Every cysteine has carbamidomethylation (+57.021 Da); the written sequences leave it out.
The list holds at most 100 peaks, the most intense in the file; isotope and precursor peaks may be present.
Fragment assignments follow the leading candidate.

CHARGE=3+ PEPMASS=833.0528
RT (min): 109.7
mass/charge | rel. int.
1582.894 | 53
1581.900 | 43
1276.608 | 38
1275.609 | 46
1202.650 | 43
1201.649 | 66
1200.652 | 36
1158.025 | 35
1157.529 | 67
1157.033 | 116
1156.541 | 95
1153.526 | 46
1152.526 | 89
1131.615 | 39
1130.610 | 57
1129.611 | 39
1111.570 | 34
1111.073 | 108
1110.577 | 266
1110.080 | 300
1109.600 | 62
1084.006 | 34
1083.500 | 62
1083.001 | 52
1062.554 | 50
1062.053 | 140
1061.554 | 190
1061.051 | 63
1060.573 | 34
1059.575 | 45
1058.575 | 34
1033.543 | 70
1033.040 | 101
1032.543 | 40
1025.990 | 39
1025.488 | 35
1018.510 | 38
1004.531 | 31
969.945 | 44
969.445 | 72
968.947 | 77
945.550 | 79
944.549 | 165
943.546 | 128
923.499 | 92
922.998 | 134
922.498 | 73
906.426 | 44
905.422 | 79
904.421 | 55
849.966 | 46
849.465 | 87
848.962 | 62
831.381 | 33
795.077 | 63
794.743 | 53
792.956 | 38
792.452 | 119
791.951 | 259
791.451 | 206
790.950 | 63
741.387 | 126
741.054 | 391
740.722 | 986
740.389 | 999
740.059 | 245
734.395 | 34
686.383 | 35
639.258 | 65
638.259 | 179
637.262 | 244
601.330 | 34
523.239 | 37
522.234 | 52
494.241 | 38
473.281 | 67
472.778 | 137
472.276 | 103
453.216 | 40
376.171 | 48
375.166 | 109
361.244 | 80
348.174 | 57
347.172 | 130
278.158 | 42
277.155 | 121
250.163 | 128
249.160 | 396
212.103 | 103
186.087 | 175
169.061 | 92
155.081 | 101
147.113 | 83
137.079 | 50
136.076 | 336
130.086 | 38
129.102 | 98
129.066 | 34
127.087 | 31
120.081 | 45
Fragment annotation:
mz,ion
120.081,F immonium
129.102,y1-H2O
130.086,y1-NH3
136.076,Y immonium
137.079,Y immonium iso1
147.113,y1
169.061,b2-NH3
186.087,b2
831.381,y13++
905.422,b8-H2O
906.426,b8-H2O iso1
968.947,y15++
969.445,y15++ iso1
969.945,y15++ iso2
1025.488,y16++
1025.990,y16++ iso1
1083.001,y17++
1083.500,y17++ iso1
1084.006,y17++ iso2
1152.526,y9
1153.526,y9 iso1
1156.541,y18++
1157.033,y18++ iso1
1157.529,y18++ iso2
1158.025,y18++ iso3
Best hit: GQFDLFQSMYKPFLEECETK
Confidence: 99%
Next best: none
Elemental formula: C113H165N25O35S2
Calculated monoisotopic mass: 2496.1341 Da
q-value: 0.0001
Observed mass: 2496.137 Da
Residues whose order the peaks leave open: G1-Q2, F6-Q7, S8-K11, P12-T19
Probably co-isolated: IYPGGYFDPLGLAADPEKLDTLK, charge 3, m/z 831.77; its peaks: b2 277.155, y3 361.244, y8 943.546, y9 1058.575, y10 1129.611, y11 1200.652

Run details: Sample species: Arabidopsis thaliana. Tissues homogenized, trypsin digested; full proteome fractionated by hydrophilic strong anion exchange (24 fractions), phosphopeptides IMAC-enriched and basic RP fractionated; native SEC (Superose 6, 80 fractions); DDA on Q Exactive HF. The enzyme used for digestion was trypsin. Instrument: Q Exactive HF; fragmentation: HCD.